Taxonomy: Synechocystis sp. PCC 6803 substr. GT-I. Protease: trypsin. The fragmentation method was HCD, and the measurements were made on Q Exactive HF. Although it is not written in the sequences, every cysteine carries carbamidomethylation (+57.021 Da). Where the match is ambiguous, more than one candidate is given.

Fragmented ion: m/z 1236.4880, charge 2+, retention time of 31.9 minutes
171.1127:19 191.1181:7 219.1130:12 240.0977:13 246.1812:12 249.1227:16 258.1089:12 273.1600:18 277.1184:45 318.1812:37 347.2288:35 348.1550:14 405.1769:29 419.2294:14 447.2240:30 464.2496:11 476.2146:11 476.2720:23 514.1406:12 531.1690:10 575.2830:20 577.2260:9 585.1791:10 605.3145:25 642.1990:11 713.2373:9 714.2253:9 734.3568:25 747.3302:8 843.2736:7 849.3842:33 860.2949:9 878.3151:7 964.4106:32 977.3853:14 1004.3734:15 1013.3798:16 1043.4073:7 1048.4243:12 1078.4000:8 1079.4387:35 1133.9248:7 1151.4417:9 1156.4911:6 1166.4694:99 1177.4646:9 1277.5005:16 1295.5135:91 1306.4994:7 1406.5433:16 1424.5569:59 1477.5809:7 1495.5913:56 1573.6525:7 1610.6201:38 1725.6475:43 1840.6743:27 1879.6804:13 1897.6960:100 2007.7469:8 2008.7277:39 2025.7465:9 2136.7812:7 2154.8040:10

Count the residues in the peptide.
22 amino acid residues.

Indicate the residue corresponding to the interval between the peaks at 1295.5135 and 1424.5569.
Difference 129.0434, in line with glutamate (E) (residue mass 129.0426).

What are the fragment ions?
246.1812 = y2, 347.2288 = y3, 476.2720 = y4, 605.3145 = y5, 734.3568 = y6, 849.3842 = y7, 964.4106 = y8, 1079.4387 = y9, 1166.4694 = y10, 1295.5135 = y11, 1424.5569 = y12, 1495.5913 = y13, 1610.6201 = y14, 1725.6475 = y15, 1840.6743 = y16, 1897.6960 = y17, 2025.7465 = y18, 1013.3798 = y18++, 2154.8040 = y19, 1151.4417 = y20++, 171.1127 = b2, 318.1812 = b3, 447.2240 = b4, 575.2830 = b5, 747.3302 = b7, 977.3853 = b9, 1048.4243 = b10, 1177.4646 = b11, 1306.4994 = b12, 1277.5005 = y11-H2O, 1406.5433 = y12-H2O, 1477.5809 = y13-H2O, 1879.6804 = y17-H2O, 2007.7469 = y18-H2O, 2008.7277 = y18-NH3, 1004.3734 = y18-H2O++, 2136.7812 = y19-H2O, 419.2294 = a4, 191.1181 = internal-AF-CO, 219.1130 = internal-AF, 240.0977 = internal-EQ-H2O, 249.1227 = internal-FE-CO, 258.1089 = internal-EQ, 277.1184 = internal-FE, 348.1550 = internal-AFE, 405.1769 = internal-FEQ, 476.2146 = internal-AFEQ

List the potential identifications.
VAFEQGDDDAEESDDDEEETVK
Probability correct: 99%
Lower-ranked matches: none found

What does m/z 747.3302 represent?
The peak at m/z 747.3302 is the ion b7, which here means the first 7 residues (VAFEQGD), charge 1+.

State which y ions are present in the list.
y2, y3, y4, y5, y6, y7, y8, y9, y10, y11, y12, y13, y14, y15, y16, y17, y18, y19 and y20.

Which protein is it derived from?
Slr6096 protein (slr6096, Q6YRQ8), residues 169 to 190.